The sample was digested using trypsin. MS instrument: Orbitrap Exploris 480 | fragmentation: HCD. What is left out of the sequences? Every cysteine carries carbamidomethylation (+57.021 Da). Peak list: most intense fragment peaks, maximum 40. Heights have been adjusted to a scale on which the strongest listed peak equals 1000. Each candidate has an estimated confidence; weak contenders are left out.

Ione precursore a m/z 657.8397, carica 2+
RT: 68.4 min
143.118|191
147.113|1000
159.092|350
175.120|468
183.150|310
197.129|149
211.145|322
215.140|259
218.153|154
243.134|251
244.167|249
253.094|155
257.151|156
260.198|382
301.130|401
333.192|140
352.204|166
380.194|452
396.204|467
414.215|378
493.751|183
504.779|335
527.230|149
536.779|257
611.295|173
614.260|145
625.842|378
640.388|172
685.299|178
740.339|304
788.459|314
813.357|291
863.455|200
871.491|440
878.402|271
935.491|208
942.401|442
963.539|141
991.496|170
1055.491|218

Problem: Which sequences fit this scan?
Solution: (+42.01)-SLHM(+15.99)SAQELLK
Match probability: 99%

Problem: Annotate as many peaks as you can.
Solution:
147.113: y1
380.194: b3
942.401: b8
871.491: y8-CH4SO
260.198: y2
625.842: p-CH4SO(2+)
504.779: y9-CH4SO(2+)
788.459: y7
813.357: b7
878.402: b8-CH4SO
215.140: a2
536.779: y9(2+)
243.134: b2
1055.491: b9
935.491: y8
685.299: b6
527.230: b4
614.260: b5

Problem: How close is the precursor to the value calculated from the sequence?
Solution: The expected m/z is 657.8397, making the error -0.1 ppm.